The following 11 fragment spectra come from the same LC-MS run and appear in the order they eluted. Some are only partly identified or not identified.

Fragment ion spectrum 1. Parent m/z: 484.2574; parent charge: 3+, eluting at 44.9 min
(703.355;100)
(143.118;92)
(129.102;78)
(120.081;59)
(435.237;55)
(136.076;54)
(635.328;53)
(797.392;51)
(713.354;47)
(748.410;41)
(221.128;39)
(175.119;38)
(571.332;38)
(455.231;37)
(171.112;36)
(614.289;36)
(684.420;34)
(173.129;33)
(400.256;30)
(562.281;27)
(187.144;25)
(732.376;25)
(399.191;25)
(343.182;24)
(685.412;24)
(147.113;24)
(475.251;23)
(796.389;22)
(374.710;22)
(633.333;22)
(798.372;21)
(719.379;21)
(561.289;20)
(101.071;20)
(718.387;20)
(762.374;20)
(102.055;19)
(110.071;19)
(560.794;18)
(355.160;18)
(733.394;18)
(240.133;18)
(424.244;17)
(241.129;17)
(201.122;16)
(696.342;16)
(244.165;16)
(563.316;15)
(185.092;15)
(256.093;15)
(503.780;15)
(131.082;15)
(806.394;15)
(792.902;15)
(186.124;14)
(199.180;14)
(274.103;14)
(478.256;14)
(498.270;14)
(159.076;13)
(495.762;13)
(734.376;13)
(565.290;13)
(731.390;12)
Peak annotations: 175.119 (y1) | 635.328 (y5) | 748.410 (y6) | 374.710 (y6(2+)) | 424.244 (y7(2+)) | 560.794 (y10(2+)) | 571.332 (y5-64) | 731.390 (y6-17) | 102.055 (a1) | 201.122 (a2)
Sequences that fit:
- EVVDGTVIAM[+15.9949]NKR at M+3 0.70
- another sequence or form 0.30
Measured neutral mass: 1449.750 Da (M+3 peak)

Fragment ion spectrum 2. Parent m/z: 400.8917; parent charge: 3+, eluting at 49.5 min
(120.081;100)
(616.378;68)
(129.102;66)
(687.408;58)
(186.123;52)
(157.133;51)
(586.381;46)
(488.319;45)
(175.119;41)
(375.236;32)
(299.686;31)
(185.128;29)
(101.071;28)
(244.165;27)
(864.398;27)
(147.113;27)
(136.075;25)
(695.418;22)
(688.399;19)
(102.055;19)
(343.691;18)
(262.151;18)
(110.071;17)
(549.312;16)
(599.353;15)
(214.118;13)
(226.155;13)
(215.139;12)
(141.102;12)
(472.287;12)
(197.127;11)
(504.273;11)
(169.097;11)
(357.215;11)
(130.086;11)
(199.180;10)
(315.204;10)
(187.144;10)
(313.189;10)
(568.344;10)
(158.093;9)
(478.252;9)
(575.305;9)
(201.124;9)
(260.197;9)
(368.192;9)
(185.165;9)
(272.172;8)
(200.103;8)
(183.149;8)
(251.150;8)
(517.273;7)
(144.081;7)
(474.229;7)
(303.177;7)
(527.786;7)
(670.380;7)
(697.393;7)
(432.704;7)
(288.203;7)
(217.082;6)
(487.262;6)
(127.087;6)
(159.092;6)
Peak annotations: 147.113 (y1) | 244.165 (y2) | 315.204 (y3) | 568.344 (y6) | 697.393 (y7) | 357.215 (b3) | 504.273 (b4) | 527.786 (b10(2+)) | 129.102 (y1-18) | 130.086 (y1-17) | 226.155 (y2-18) | 487.262 (b4-17) | 102.055 (imm. E) | 120.081 (imm. F)
Sequences that fit:
- KEVFEAS[-18.0106]LAPK 0.40
- KEVFE[-18.0106]ASLAPK 0.10
- another sequence or form 0.50
Positional isomers that this scan does not fully resolve.
Measured neutral mass: 1199.653 Da

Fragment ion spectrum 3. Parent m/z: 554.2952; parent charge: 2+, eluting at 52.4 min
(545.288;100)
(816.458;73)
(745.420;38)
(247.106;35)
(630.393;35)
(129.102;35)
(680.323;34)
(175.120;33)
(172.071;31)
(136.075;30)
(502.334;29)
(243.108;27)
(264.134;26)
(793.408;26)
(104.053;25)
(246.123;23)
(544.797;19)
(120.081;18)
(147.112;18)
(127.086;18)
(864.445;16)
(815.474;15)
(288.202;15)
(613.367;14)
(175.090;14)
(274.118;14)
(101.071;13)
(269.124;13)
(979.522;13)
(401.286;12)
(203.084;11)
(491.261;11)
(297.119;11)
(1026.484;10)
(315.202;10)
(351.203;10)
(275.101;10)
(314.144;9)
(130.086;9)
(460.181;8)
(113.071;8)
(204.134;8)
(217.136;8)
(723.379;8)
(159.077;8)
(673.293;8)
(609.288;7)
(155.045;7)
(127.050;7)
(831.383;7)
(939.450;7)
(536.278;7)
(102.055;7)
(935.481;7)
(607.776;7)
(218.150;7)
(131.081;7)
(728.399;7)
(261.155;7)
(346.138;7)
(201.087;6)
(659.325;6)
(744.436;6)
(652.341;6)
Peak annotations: 175.120 (y1) | 288.202 (y2) | 401.286 (y3) | 502.334 (y4) | 630.393 (y5) | 745.420 (y6) | 816.458 (y7) | 979.522 (y8) | 613.367 (y5-17) | 728.399 (y6-17) | 274.118 (b2-18) | 275.101 (b2-17) | 346.138 (b3-17) | 460.181 (b4-18) | 101.071 (a1) | 264.134 (a2) | 545.288 (parent-18(2+)) | 136.075 (imm. Y)
Sequences that fit:
- QYAN[+0.9840]QTLLR 0.99
Calculated monoisotopic mass: 1106.5720 Da
Measured neutral mass: 1106.576 Da

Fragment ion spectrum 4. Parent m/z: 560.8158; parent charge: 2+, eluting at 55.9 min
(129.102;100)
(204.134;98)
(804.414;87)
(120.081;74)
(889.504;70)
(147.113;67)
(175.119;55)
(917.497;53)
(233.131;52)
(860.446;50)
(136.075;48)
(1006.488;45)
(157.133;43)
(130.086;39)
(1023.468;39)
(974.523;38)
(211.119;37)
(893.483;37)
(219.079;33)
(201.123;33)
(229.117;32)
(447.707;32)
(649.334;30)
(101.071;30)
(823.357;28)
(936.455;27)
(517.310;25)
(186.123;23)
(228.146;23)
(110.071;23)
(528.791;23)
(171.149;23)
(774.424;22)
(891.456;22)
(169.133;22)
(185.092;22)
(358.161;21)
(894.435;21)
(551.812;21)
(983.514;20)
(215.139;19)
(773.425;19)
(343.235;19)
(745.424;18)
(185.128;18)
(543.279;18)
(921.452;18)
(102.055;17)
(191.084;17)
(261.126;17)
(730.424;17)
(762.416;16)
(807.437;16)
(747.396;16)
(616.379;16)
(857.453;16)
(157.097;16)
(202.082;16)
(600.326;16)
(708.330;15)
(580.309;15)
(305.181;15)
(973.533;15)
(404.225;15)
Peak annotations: 147.113 (y1) | 204.134 (y2) | 893.483 (y9) | 228.146 (b2) | 600.326 (b6) | 747.396 (b7) | 804.414 (b8) | 917.497 (b9) | 974.523 (b10) | 129.102 (y1-18) | 130.086 (y1-17) | 186.123 (y2-18) | 211.119 (b2-17) | 889.504 (a9) | 551.812 (parent-18(2+)) | 120.081 (imm. F)
Sequences that fit:
- ARPAFGFGIGK 0.99
Calculated monoisotopic mass: 1119.6189 Da
Measured neutral mass: 1119.617 Da

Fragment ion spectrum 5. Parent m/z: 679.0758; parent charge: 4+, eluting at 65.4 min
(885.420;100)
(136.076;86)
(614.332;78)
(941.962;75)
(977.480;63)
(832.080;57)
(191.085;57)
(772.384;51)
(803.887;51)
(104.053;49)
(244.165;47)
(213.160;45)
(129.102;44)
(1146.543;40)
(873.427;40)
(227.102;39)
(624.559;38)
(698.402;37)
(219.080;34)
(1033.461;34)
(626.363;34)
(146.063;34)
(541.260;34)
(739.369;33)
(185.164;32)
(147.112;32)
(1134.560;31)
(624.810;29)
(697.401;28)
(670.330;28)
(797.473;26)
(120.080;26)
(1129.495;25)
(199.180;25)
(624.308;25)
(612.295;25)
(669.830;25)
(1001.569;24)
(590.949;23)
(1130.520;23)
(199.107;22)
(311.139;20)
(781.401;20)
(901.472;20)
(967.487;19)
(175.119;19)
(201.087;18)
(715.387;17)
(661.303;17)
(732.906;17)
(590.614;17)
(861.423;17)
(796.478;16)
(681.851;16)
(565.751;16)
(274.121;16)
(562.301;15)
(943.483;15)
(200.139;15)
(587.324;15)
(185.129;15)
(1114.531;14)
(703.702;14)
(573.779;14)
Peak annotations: 147.112 (y1) | 244.165 (y2) | 681.851 (y11(2+)) | 739.369 (y12(2+)) | 803.887 (y13(2+)) | 885.420 (y14(2+)) | 590.614 (y14(3+)) | 941.962 (y15(2+)) | 977.480 (y16(2+)) | 1134.560 (y19(2+)) | 832.080 (y21(3+)) | 624.308 (y21(4+)) | 219.080 (b2) | 129.102 (y1-18) | 587.324 (y5-18) | 191.085 (a2) | 541.260 (internal PESNI) | 612.295 (internal PESNIA) | 104.053 (imm. M) | 120.080 (imm. F) | 136.076 (imm. Y) | 590.949 (y14(3+)+i) | 624.559 (y21(4+)+i) | 624.810 (y21(4+)+2i)
Sequences that fit:
- MSPESNIALYEDNTEKREDVFPK at M+1 0.90
Calculated monoisotopic mass: 2711.2749 Da
Measured neutral mass: 2712.274 Da (M+1 peak)

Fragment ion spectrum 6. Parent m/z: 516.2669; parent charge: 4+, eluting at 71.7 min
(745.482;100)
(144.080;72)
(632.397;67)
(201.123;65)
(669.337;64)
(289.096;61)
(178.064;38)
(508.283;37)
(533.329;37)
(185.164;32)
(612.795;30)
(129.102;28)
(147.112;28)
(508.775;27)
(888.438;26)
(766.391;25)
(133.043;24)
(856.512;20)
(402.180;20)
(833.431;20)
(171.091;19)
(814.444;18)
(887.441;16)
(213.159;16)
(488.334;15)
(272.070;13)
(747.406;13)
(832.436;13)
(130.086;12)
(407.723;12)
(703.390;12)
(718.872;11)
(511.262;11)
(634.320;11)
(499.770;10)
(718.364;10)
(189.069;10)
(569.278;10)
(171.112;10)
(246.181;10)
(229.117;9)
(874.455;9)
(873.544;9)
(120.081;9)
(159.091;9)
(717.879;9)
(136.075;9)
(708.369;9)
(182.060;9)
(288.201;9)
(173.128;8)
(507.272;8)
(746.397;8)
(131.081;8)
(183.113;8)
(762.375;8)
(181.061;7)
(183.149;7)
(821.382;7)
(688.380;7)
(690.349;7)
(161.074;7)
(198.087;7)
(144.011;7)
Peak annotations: 147.112 (y1) | 814.444 (y7) | 407.723 (y7(2+)) | 766.391 (y13(2+)) | 511.262 (y13(3+)) | 888.438 (y15(2+)) | 229.117 (b2) | 129.102 (y1-18) | 130.086 (y1-17) | 201.123 (a2) | 120.081 (imm. F)
Sequences that fit:
- DLGMLPEKEFSPEDIRGK at M+1 0.55
- another sequence or form 0.45
Measured neutral mass: 2061.038 Da (M+1 peak)

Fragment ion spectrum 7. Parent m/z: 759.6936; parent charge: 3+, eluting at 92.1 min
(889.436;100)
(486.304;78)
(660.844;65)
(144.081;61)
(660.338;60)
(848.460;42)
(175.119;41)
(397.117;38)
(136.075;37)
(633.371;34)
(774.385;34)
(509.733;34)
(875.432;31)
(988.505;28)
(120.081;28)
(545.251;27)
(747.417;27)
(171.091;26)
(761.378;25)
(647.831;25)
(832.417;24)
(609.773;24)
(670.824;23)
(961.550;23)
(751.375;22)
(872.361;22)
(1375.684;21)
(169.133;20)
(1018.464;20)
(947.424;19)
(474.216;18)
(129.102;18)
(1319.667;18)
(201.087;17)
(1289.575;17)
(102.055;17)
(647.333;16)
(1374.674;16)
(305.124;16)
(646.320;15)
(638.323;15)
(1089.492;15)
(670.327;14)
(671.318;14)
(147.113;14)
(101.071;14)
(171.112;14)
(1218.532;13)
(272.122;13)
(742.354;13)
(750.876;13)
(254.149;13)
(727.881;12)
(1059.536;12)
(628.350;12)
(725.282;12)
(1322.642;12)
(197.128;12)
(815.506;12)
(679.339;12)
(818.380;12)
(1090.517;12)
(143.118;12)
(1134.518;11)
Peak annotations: 175.119 (y1) | 761.378 (y6) | 832.417 (y7) | 889.436 (y8) | 988.505 (y9) | 1059.536 (y10) | 818.380 (b7) | 947.424 (b8) | 474.216 (b8(2+)) | 1018.464 (b9) | 509.733 (b9(2+)) | 1089.492 (b10) | 545.251 (b10(2+)) | 1218.532 (b11) | 609.773 (b11(2+)) | 1289.575 (b12) | 272.122 (internal EAA) | 101.071 (imm. Q) | 102.055 (imm. E) | 120.081 (imm. F)
Sequences that fit:
- N[+0.9840]NFRDAVEAAEAVGATQDELR 0.60
- NN[+0.9840]FRDAVEAAEAVGATQDELR 0.35
Positional isomers that this scan does not fully resolve.
Measured neutral mass: 2276.059 Da

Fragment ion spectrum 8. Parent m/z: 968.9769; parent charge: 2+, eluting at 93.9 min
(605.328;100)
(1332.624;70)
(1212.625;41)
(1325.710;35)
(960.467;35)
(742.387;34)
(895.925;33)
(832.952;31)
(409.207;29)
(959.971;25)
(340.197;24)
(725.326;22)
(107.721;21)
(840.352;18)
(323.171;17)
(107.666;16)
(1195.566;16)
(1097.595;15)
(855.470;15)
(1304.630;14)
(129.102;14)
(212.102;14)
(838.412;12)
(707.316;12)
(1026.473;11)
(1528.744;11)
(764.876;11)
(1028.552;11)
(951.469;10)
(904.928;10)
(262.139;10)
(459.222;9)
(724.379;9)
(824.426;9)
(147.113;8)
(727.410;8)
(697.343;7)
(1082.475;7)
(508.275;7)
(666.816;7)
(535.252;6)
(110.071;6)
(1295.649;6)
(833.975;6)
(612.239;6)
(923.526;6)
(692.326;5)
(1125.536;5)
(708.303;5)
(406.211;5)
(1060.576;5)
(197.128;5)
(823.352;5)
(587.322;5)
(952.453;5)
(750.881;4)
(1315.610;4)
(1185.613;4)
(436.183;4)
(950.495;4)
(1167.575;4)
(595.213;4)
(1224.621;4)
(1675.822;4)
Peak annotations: 147.113 (y1) | 262.139 (y2) | 409.207 (y3) | 508.275 (y4) | 605.328 (y5) | 742.387 (y6) | 855.470 (y7) | 1097.595 (y9) | 1212.625 (y10) | 1325.710 (y11) | 727.410 (y12(2+)) | 832.952 (y14(2+)) | 612.239 (b5) | 725.326 (b6) | 840.352 (b7) | 1082.475 (b9) | 1195.566 (b10) | 1332.624 (b11) | 666.816 (b11(2+)) | 1528.744 (b13) | 764.876 (b13(2+)) | 1675.822 (b14) | 838.412 (b14(2+)) | 895.925 (b15(2+)) | 129.102 (y1-18) | 587.322 (y5-18) | 724.379 (y6-18) | 595.213 (b5-17) | 707.316 (b6-18) | 708.303 (b6-17) | 1167.575 (a10) | 1304.630 (a11) | 959.971 (parent-18(2+)) | 960.467 (parent-17(2+)) | 197.128 (internal PV) | 212.102 (internal PN) | 340.197 (internal PNK) | 459.222 (internal PVFD) | 110.071 (imm. H)
Sequences that fit:
- C[+39.9949]EPNKLDELLHPVFDK 0.75
- another sequence or form 0.25
Measured neutral mass: 1935.939 Da

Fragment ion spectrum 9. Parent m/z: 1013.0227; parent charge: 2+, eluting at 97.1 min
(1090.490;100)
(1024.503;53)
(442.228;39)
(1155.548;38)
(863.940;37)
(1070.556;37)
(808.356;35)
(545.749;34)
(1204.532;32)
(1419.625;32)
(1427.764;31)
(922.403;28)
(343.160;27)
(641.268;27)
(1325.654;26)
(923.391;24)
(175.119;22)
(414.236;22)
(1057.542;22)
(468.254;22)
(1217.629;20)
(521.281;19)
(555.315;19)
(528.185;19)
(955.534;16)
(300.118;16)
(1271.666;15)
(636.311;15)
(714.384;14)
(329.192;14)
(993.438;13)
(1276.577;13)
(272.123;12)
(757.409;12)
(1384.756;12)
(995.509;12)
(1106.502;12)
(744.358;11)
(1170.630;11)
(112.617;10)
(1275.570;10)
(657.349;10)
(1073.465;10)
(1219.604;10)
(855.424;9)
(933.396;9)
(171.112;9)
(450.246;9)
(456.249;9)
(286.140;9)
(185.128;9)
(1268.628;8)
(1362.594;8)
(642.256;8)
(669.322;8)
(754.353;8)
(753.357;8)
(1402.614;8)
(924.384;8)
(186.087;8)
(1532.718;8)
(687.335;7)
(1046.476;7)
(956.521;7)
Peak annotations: 175.119 (y1) | 1024.503 (y9) | 1155.548 (y10) | 1268.628 (y11) | 1325.654 (y12) | 185.128 (b2) | 757.409 (b8)
Sequences that fit:
- AIIDSSLGIMPEN[-17.0265]NGEIIR 0.20
- AIIDSSLGIMPENN[-17.0265]GEIIR 0.20
- another sequence or form 0.60
Positional isomers that this scan does not fully resolve.
Measured neutral mass: 2024.031 Da

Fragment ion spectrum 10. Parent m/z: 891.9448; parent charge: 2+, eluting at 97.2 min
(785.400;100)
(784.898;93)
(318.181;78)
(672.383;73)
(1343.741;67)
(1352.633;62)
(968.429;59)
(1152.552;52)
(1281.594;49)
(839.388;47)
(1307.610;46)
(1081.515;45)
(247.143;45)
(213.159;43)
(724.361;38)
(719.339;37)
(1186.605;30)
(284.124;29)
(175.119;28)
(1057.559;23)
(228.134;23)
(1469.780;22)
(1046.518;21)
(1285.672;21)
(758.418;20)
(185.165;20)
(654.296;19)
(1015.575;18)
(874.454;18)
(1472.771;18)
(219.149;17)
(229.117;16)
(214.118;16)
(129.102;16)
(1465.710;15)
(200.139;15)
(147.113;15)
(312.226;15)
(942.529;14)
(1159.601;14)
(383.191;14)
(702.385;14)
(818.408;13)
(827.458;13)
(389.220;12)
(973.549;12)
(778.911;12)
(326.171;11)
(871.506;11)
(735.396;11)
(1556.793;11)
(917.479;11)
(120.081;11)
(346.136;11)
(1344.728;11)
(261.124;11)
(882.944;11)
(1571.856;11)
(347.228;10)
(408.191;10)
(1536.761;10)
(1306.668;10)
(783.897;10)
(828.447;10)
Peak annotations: 175.119 (y1) | 724.361 (y6) | 839.388 (y7) | 968.429 (y8) | 1081.515 (y9) | 1152.552 (y10) | 1281.594 (y11) | 1352.633 (y12) | 1465.710 (y13) | 1536.761 (y14) | 247.143 (b2) | 318.181 (b3) | 702.385 (b7) | 219.149 (a2) | 882.944 (parent-18(2+)) | 120.081 (imm. F)
Sequences that fit:
- VFAIAEALEN[+0.9840]GYTIDR 0.99
Calculated monoisotopic mass: 1781.8836 Da
Measured neutral mass: 1781.875 Da

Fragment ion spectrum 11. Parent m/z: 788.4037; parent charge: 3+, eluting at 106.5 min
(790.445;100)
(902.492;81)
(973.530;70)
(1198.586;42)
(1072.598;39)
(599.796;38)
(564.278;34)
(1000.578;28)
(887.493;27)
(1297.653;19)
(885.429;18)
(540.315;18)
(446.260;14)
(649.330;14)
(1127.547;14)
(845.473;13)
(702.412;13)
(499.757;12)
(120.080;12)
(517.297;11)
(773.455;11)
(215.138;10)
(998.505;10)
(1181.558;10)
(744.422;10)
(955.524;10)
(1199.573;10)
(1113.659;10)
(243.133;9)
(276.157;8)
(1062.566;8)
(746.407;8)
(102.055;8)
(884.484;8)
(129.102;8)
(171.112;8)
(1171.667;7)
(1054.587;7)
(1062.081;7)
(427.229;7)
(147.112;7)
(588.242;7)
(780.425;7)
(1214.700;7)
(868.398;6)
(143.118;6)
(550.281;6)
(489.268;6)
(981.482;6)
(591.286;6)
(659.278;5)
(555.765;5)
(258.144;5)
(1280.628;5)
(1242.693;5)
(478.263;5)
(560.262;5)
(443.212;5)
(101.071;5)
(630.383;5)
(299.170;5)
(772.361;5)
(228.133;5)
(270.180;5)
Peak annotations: 147.112 (y1) | 215.138 (b2) | 998.505 (b8) | 499.757 (b8(2+)) | 1127.547 (b9) | 564.278 (b9(2+)) | 1198.586 (b10) | 599.796 (b10(2+)) | 1297.653 (b11) | 649.330 (b11(2+)) | 129.102 (y1-18) | 981.482 (b8-17) | 555.765 (b9-17(2+)) | 1181.558 (b10-17) | 591.286 (b10-17(2+)) | 1280.628 (b11-17) | 101.071 (imm. Q) | 102.055 (imm. E) | 120.080 (imm. F)
Sequences that fit:
- TLYKNYQSEAVFLSEEQKGK at M+1 0.70
- another sequence or form 0.30
Measured neutral mass: 2362.189 Da (M+1 peak)

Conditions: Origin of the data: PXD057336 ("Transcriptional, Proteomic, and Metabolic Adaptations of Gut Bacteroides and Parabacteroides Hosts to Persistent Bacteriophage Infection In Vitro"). Protease: trypsin. Instrument and fragmentation method: Orbitrap Exploris 480, HCD.